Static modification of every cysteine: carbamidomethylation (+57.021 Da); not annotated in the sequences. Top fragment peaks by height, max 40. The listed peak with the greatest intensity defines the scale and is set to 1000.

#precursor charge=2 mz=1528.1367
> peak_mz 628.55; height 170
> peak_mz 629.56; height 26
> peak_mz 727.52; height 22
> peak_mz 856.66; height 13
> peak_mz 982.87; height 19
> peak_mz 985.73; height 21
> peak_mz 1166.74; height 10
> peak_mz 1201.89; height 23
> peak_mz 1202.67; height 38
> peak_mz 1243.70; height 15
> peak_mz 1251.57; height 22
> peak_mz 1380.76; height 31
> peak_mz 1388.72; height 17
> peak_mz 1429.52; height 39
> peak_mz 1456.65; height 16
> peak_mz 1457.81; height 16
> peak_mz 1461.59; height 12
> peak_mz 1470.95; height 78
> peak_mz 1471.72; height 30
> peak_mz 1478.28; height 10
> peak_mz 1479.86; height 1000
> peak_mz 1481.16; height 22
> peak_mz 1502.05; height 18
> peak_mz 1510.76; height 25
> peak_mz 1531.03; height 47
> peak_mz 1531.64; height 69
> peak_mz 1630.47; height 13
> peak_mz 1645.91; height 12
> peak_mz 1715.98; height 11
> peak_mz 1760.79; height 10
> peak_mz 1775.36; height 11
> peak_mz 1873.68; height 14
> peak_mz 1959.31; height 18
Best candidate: no reliable match

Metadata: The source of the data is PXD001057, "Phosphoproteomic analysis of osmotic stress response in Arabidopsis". Sample: Arabidopsis thaliana. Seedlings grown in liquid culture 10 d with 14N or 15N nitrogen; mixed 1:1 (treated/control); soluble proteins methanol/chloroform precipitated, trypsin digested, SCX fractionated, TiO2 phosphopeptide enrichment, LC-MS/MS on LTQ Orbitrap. Recorded for this sample: strain: Columbia-0; genotype: wild type; time: 10 d growth, 5 min treatment; medium: modified Murashige and Skoog liquid medium with 1% sucrose; extract: soluble fraction, phosphopeptides enriched by TiO2; fraction: SCX fraction 4. Mass spectrometer: LTQ Orbitrap. Expect fragment mass errors of up to 0.5 m/z.